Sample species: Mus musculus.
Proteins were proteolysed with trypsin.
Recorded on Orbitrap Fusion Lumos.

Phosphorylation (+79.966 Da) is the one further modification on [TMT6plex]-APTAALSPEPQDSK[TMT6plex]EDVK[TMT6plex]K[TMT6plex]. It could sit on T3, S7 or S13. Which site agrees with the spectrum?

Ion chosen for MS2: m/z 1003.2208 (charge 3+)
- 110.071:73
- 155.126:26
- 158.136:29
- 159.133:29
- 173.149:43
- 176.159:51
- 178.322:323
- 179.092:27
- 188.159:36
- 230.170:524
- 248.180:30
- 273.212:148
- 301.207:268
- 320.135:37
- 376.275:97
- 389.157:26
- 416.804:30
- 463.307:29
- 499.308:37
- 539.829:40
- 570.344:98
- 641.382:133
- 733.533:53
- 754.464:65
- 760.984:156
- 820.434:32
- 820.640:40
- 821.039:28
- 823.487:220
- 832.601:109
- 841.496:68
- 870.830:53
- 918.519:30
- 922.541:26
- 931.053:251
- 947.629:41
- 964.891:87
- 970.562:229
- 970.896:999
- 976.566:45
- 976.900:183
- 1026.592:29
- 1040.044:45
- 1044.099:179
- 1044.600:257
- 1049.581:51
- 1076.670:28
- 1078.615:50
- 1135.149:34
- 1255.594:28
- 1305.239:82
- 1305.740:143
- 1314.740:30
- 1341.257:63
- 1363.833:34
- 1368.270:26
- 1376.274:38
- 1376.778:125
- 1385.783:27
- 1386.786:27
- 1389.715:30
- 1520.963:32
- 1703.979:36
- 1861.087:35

Position of the modification: S7. Written out: [TMT6plex]-APTAALS[Phospho]PEPQDSK[TMT6plex]EDVK[TMT6plex]K[TMT6plex]. Looking at b4+ at 570.344, b5+ at 641.382 and b6+ at 754.464, the match is with S7, not with T3. The site that agrees with y7++ at 760.984, y10++ at 931.053 and y12++ at 1044.099 is S7 and not S13.

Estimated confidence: confident
Peak identities: 376.275 (y1+), 733.533 (y2+), 832.601 (y3+), 416.804 (y3++), 947.629 (y4+), 1076.670 (y5+), 1520.963 (y7+), 760.984 (y7++), 1861.087 (y10+), 931.053 (y10++), 1044.099 (y12++), 301.207 (b1+), 499.308 (b3+), 570.344 (b4+), 641.382 (b5+), 754.464 (b6+), 922.541 (y10-NH3++), 1078.615 (y13-H3PO4++), 1135.149 (y14-H3PO4++), 1305.239 (y18-H3PO4++), 823.487 (b7-H3PO4+), 1049.581 (b9-H3PO4+), 1389.715 (b12-H3PO4+), 273.212 (a1+), 970.562 (precursor-H3PO4+++), 230.170 (cleaved tag), 1044.600 (y12++ isotope), 1305.740 (y18-H3PO4++ isotope)